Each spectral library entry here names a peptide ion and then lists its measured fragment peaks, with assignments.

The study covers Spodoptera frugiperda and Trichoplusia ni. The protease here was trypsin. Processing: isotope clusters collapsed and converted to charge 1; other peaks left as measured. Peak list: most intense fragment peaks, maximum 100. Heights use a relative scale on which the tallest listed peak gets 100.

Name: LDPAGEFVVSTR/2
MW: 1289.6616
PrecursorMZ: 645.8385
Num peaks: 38
141.102 14 PA-CO internal
159.075 3 GE-CO internal
169.097 17 PA internal
175.119 5 y1
178.211 3
183.113 4
187.070 3 GE internal
201.124 5 a2
226.119 7 PAG internal
229.118 7 b2
258.107 1 AGE internal
284.123 4 DPA internal
309.154 1
312.165 1
327.167 4
334.138 1 GEF internal
355.161 15 PAGE internal
363.198 8 y3
462.267 11 y4
474.234 1
502.229 4 PAGEF internal
561.337 14 y5
583.270 1 b6
589.301 1 y11++
601.301 4 PAGEFV internal
652.399 1
700.365 1
708.405 35 y6
837.442 9 y7
838.458 3
876.462 1 y8-H2O
894.469 83 y8
965.508 55 y9
975.493 3
1062.558 100 y10
1068.574 1
1155.613 4
1177.585 2 y11
Assignment confidence: 99%